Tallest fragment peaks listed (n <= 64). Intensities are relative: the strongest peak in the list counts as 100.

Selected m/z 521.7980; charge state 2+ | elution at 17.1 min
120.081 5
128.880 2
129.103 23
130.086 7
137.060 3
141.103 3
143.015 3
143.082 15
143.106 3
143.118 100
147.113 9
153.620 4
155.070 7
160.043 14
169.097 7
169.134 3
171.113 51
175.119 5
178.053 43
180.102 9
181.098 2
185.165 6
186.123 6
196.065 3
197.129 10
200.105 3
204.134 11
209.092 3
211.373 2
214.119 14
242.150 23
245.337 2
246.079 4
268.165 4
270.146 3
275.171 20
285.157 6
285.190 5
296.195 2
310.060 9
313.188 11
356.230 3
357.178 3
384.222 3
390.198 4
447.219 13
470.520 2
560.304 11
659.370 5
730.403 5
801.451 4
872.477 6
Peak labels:
147.113  y1
204.134  y2
275.171  y3
390.198  y4
447.219  y5
560.304  y6
659.370  y7
730.403  y8
801.451  y9
872.477  y10
171.113  b2
242.150  b3
313.188  b4
384.222  b5
129.103  y1-H2O
130.086  y1-NH3
186.123  y2-H2O
143.118  a2
285.190  a4
356.230  a5
143.082  internal AA
214.119  internal AAA
357.178  internal LGDA
Sequence: AVAAAVLGDAGK
Probability correct: 99%
Modified residues: none; Formula: C45H79N13O15; Error: -0.4 ppm; Matched intensity: 67%; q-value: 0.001; Measured neutral mass: 1041.581 Da; Order taken from the database: A1-V2

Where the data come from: The study covers Aeromonas bestiarum and Aeromonas rivuli. Two Aeromonas strains found in drinking water distribution systems were grown in biological triplicate shake flasks on M9 minimal medium with either glucose or amorphous chitin as the sole carbon (and, for chitin, nitrogen) source. Cell pellets and culture supernatants (secretome) were harvested at the growth plateau and analysed by label-free quantitative shotgun proteomics. The aim was to find the enzymes, transporters and pathways used to degrade and use chitin. Cell pellets were lysed with beads and sonication; proteins from cells or supernatant were TCA precipitated, reduced, alkylated and trypsin digested, then HLB desalted. NanoLC C18 with a 240 min gradient on a Q Exactive Plus, DDA top10 HCD, duplicate injections. Experimental condition: strain: DSM 13956; material: culture supernatant (secretome); medium: M9 minimal medium with amorphous chitin 0.5 g/L. Digestion enzyme: trypsin. The experiment used HCD for fragmentation.